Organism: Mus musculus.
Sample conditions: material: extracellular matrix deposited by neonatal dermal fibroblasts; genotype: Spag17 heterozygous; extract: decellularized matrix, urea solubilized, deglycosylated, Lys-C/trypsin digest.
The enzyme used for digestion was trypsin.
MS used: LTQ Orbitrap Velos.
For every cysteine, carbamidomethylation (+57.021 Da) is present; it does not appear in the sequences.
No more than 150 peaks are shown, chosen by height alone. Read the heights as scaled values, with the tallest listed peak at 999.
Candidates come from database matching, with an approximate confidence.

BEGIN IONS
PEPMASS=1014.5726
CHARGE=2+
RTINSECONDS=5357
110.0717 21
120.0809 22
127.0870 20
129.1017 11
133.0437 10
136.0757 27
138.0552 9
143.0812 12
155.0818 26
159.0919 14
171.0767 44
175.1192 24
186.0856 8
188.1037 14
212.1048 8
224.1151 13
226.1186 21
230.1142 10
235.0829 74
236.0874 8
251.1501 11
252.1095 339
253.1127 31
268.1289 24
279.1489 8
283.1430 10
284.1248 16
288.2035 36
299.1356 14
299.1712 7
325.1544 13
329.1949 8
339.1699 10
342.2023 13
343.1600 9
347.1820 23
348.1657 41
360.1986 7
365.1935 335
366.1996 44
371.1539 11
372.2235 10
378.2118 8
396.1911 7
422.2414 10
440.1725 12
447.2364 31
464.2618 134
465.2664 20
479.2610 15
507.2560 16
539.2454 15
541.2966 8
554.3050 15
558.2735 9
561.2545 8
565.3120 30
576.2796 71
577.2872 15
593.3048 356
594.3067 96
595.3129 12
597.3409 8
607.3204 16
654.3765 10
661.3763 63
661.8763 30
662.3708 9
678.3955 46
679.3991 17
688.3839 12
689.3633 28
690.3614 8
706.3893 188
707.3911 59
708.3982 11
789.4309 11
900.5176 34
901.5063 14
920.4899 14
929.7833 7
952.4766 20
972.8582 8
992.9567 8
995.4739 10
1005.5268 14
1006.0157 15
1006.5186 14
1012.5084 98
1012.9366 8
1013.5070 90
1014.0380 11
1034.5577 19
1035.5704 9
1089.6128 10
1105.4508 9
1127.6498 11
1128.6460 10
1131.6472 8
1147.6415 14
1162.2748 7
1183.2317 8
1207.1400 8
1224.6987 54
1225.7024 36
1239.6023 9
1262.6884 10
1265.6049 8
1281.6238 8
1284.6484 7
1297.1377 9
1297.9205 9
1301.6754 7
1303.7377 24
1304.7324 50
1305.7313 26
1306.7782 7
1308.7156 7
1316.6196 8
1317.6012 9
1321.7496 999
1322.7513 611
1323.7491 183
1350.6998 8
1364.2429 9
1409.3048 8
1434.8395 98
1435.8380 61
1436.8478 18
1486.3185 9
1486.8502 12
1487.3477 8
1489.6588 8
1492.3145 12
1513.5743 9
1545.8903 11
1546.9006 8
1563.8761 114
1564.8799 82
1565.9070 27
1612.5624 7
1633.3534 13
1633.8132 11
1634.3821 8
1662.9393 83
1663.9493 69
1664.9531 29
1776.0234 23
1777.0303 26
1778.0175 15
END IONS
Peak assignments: 110.0717 [immonium H] | 175.1192 [y1] | 212.1048 [internal PN] | 224.1151 [a2] | 235.0829 [b2-NH3] | 236.0874 [b2-NH3 iso1] | 251.1501 [internal HL] | 252.1095 [b2] | 253.1127 [b2 iso1] | 288.2035 [y2] | 342.2023 [internal LVE] | 347.1820 [b3-H2O] | 348.1657 [b3-NH3] | 365.1935 [b3] | 366.1996 [b3 iso1] | 422.2414 [internal IPPN] | 447.2364 [b4-NH3] | 464.2618 [b4] | 465.2664 [b4 iso1] | 479.2610 [internal HLVE] | 565.3120 [a5] | 576.2796 [b5-NH3] | 577.2872 [b5-NH3 iso1] | 593.3048 [b5] | 594.3067 [b5 iso1] | 595.3129 [b5 iso2] | 661.3763 [y12++] | 661.8763 [y12++ iso1] | 678.3955 [a6] | 679.3991 [a6 iso1] | 688.3839 [b6-H2O] | 689.3633 [b6-NH3] | 690.3614 [b6-NH3 iso1] | 706.3893 [b6] | 707.3911 [b6 iso1] | 708.3982 [b6 iso2] | 900.5176 [y8] | 1127.6498 [y10] | 1128.6460 [y10 iso1] | 1224.6987 [y11] | 1225.7024 [y11 iso1] | 1303.7377 [y12-H2O] | 1304.7324 [y12-NH3] | 1305.7313 [y12-NH3 iso1] | 1321.7496 [y12] | 1322.7513 [y12 iso1] | 1323.7491 [y12 iso2] | 1434.8395 [y13] | 1435.8380 [y13 iso1] | 1436.8478 [y13 iso2] | 1563.8761 [y14] | 1564.8799 [y14 iso1] | 1662.9393 [y15] | 1663.9493 [y15 iso1] | 1664.9531 [y15 iso2] | 1776.0234 [y16] | 1777.0303 [y16 iso1]
Match: NHLVEIPPNLPSSLVELR selected as M+1
Est. probability: 0.90
Formula: C91H151N25O27
Intensity explained: 80%
Cleavages seen: 10 of 17
Measured neutral mass: 2027.131 Da (M+1 peak)
Order not shown by the fragments: N1-H2, N9-L10, P11-E16